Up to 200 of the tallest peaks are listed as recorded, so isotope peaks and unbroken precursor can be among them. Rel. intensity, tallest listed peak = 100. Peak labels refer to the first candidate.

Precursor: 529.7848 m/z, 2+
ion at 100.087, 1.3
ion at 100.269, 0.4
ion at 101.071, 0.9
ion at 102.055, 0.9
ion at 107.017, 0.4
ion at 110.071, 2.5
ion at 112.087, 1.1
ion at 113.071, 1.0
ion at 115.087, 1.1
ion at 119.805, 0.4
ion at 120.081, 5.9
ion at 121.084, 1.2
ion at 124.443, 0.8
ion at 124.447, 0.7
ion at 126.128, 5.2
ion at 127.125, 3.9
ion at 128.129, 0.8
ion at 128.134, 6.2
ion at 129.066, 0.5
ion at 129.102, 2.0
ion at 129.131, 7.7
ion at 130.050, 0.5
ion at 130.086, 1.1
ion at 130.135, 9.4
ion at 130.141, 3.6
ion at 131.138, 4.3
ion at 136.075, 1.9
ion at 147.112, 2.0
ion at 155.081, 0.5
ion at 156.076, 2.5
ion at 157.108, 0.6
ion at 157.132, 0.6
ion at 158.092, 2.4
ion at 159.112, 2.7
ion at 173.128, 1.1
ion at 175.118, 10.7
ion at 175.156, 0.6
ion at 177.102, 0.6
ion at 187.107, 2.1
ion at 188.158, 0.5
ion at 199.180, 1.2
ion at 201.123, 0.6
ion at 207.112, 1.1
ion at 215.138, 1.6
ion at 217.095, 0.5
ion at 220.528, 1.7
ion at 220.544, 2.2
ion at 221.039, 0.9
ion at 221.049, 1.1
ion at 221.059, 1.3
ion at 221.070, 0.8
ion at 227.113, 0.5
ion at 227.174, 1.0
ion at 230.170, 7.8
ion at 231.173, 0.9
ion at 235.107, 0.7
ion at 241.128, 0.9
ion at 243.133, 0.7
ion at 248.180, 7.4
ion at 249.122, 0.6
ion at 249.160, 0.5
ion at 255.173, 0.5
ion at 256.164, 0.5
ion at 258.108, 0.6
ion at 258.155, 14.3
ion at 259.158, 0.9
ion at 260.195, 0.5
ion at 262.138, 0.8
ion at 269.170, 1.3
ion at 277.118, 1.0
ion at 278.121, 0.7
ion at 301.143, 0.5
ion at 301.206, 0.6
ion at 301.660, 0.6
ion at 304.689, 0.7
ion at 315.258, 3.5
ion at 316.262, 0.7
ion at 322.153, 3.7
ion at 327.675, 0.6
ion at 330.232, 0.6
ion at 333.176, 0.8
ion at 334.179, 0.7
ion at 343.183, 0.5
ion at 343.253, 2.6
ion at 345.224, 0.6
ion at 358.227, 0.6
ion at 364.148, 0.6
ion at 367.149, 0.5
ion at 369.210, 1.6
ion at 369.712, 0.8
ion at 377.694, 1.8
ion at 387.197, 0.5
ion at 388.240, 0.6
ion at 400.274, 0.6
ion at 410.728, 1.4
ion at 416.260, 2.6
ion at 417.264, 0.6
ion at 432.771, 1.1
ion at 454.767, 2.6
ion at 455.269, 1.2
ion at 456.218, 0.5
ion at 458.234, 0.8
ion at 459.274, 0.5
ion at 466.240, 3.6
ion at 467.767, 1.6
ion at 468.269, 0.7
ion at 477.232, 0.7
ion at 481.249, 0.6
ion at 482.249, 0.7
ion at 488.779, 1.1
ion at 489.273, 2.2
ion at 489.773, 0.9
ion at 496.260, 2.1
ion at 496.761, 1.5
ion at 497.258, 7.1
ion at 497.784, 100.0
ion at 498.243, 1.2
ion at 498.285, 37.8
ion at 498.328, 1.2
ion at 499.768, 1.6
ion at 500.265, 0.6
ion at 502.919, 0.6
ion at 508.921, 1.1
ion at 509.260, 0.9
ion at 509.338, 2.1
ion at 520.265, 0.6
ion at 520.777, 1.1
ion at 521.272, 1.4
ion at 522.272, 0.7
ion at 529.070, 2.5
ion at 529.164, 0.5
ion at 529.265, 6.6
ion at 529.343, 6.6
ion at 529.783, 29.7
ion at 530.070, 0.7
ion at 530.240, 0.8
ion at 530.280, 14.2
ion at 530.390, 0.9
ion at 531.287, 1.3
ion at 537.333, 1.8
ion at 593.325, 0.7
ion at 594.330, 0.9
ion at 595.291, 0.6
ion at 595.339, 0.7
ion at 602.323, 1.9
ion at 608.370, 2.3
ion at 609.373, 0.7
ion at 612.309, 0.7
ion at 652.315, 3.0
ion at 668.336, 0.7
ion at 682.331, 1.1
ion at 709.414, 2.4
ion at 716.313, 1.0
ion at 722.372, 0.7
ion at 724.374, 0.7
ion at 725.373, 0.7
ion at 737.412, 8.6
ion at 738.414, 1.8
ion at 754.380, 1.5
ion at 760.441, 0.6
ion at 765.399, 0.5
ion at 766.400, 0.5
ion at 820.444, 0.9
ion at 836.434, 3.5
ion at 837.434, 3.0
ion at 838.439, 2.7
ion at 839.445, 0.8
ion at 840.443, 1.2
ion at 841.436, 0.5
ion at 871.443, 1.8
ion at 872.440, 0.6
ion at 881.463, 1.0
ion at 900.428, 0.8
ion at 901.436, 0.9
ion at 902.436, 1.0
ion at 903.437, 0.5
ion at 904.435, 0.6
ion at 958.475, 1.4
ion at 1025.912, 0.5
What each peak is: p-CH4SO²⁺ at 497.784; p-CH4SO²⁺ 13C at 498.285; p²⁺ at 529.783; y2-CH4SO at 258.155; y1 at 175.118; reporter at 130.135; b5 at 737.412; cleaved tag at 230.170; reporter at 129.131; reporter at 128.134; reporter at 126.128; reporter at 131.138; reporter at 127.125; y2 at 322.153; reporter at 130.141; a1 at 315.258; y6-CH4SO at 652.315; b1 at 343.253; imm H at 110.071; a5 at 709.414; y1-NH3 at 158.092; b4 at 608.370; a3 at 509.338; b5 13C at 738.414; b3 at 537.333; b5²⁺ at 369.210; p-NH3²⁺ at 521.272; imm R-NH3 at 112.087; p-H2O²⁺ at 520.777; y6 at 716.313; imm E at 102.055; y2-CH4SO 13C at 259.158; cleaved tag 13C at 231.173; b6-CH4SO at 820.444; reporter at 128.129; b5²⁺ 13C at 369.712; y4-CH4SO at 458.234; b4²⁺ at 304.689; b4 13C at 609.373; a1 13C at 316.262; b2 at 400.274; y1-H2O at 157.108; y5-CH4SO at 595.291; y3-CH4SO at 387.197
Proposed peptide: [+229.1629]-IGHAEM[+15.9949]R - 99%
Formula: C41[13C]4H76N13[15N]O13S
Backbone bonds with an ion: 6 of 6

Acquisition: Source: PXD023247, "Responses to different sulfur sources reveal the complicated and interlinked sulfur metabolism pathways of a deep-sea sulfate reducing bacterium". The sample comes from Oceanidesulfovibrio marinus. The proteins were cleaved with trypsin. The measurements used Q Exactive Plus as the mass spectrometer and HCD for fragmentation.